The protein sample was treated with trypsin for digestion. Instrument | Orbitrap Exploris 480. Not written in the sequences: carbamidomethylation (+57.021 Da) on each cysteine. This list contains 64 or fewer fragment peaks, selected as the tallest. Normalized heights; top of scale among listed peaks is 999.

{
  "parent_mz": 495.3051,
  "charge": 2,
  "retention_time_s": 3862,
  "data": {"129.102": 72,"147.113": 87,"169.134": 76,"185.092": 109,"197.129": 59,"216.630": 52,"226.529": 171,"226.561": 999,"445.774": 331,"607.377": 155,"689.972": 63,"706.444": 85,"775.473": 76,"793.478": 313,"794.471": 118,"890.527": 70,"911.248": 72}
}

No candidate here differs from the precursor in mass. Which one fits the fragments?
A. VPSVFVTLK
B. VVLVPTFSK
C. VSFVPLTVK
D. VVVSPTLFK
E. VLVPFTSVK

Option A. Count of matched b and y ions: 7 for A, 3 for B, 3 for C, 3 for D and 3 for E.

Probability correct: 99%
Explained peaks: 129.102 -> y1-H2O | 147.113 -> y1 | 169.134 -> a2 | 185.092 -> internal PS | 197.129 -> b2 | 445.774 -> y8²⁺ | 607.377 -> y5 | 706.444 -> y6 | 775.473 -> y7-H2O | 793.478 -> y7 | 890.527 -> y8